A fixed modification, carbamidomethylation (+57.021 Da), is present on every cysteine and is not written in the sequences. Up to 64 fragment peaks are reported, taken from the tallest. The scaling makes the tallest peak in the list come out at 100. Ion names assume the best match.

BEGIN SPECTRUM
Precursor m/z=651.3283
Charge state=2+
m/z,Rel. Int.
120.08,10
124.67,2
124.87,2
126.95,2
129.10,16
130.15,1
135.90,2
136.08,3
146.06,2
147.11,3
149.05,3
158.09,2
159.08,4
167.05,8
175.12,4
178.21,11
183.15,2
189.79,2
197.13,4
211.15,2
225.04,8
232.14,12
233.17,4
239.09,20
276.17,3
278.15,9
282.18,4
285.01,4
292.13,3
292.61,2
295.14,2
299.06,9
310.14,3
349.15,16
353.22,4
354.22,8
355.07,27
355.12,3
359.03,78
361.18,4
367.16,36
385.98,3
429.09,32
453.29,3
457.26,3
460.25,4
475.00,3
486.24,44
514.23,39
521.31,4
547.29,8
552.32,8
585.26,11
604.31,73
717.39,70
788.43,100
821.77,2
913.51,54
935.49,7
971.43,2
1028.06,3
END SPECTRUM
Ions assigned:
175.12	y_1 +R
232.14	y_2 +G
361.18	y_3 +E
460.25	y_4 +V
547.29	y_5 +S
604.31	y_6 +G
717.39	y_7 +L
788.43	y_8 +A
935.49	y_9 +F
310.14	b_3 +(-17.03)-QPT
367.16	b_4 +G
514.23	b_5 +F
585.26	b_6 +A
158.09	y_1-17
292.13	b_3-18
349.15	b_4-18
486.24	a_5
159.08	internal TG
120.08	imm F
Best hit: (-17.03)-QPTGFALGSVEGR (confidence 0.99)
Elemental formula: C57H88N16O19 | Share of listed intensity explained: 55% | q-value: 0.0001 | Observed mass: 1300.642 Da

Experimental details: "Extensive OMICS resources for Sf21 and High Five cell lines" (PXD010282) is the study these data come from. The study's record names Spodoptera frugiperda and Trichoplusia ni. Sample conditions: strain: High Five; material: cells; extract: tryptic peptides, high pH reversed-phase prefractionated; method: MaxQuant Andromeda peak list, HCD FTMS. Digest: trypsin. Fragment peaks have been charge-reduced to 1+ wherever their charge could be determined.